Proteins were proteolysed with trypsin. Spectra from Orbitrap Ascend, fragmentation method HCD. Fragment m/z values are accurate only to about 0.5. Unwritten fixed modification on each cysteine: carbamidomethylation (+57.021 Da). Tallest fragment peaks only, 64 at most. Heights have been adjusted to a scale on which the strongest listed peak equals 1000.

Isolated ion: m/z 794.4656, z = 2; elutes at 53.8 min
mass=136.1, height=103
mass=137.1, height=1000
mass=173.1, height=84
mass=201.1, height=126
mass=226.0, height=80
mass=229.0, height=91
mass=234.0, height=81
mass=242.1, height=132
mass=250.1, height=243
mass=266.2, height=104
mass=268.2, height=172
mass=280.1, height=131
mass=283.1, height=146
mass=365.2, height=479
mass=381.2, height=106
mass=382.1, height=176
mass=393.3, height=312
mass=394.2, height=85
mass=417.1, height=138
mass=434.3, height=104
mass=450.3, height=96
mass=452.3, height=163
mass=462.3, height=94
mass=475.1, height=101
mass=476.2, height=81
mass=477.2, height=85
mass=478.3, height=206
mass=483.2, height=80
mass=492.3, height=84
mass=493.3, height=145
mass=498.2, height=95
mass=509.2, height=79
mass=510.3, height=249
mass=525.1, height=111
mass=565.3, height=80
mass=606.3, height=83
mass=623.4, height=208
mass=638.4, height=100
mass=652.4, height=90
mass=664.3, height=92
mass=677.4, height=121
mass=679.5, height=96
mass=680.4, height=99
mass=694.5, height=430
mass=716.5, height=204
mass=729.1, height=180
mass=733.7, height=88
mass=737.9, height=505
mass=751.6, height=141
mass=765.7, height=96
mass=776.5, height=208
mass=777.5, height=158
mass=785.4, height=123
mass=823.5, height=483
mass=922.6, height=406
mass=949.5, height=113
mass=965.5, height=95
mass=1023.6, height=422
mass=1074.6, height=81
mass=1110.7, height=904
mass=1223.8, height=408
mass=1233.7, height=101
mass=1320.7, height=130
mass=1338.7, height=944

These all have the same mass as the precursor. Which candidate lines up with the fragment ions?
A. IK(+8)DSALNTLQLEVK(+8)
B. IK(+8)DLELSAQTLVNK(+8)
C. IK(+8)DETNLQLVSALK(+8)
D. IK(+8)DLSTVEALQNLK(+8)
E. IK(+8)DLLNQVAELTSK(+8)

D - IK(+8)DLSTVEALQNLK(+8).

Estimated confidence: very high
Peak identities:
  268.2 y2 +LK(+8)
  382.1 y3 +N
  510.3 y4 +Q
  623.4 y5 +L
  694.5 y6 +A
  823.5 y7 +E
  922.6 y8 +V
  1023.6 y9 +T
  1110.7 y10 +S
  1223.8 y11 +L
  1338.7 y12 +D
  737.9 y13^2+ +K(+8)
  365.2 b3 +IK(+8)D
  478.3 b4 +L
  565.3 b5 +S
  965.5 b9
  1320.7 b12 +LQN
  137.1 y1-18
  492.3 y4-18
  493.3 y4-17
  677.4 y6-17
  450.3 a4
  638.4 a6
  785.4 precursor-18^2+